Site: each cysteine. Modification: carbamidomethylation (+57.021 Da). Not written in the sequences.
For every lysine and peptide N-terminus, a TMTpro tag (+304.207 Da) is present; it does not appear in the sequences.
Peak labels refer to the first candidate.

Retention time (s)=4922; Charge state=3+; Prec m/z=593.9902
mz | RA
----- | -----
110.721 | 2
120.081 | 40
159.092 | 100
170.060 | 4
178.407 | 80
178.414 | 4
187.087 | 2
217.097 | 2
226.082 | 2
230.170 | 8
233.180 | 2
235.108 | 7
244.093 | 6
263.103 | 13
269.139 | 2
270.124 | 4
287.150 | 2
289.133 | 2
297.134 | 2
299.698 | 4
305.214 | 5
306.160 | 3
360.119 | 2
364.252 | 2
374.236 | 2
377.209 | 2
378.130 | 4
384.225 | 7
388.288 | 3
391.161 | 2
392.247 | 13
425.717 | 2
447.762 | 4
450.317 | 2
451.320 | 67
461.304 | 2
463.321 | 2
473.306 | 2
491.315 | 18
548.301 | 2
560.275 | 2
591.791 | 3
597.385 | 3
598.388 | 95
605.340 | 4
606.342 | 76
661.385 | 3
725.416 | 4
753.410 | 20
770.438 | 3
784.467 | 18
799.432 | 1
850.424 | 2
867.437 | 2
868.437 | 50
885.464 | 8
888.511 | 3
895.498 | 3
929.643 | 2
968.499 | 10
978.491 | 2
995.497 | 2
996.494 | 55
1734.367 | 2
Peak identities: 120.081 is imm(F); 159.092 is imm(W); 235.108 is internal DF-CO; 244.093 is internal DQ; 263.103 is internal DF; 299.698 is y2^2; 305.214 is intact tag; 364.252 is a1; 378.130 is internal DFD; 384.225 is y3-NH3^2; 391.161 is internal FDQ; 392.247 is b1; 451.320 is y1; 463.321 is a2; 473.306 is b2-H2O; 491.315 is b2; 598.388 is y2; 606.342 is b3; 725.416 is a4; 753.410 is b4; 784.467 is y3; 850.424 is b5-H2O; 868.437 is b5; 895.498 is y4-NH3; 968.499 is a6; 978.491 is b6-H2O; 996.494 is b6
Candidate: SVDFDQWFK
How sure: secure
Mods: only the fixed ones; Mass error: -0.1 ppm; Organism: Homo sapiens; Termini: one end was not made by the enzyme; Order taken from the database: none

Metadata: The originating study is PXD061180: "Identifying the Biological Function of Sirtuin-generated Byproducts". The biological source of the sample is Homo sapiens. Protease used: trypsin. Instrument: Orbitrap Fusion Lumos; fragmentation: HCD.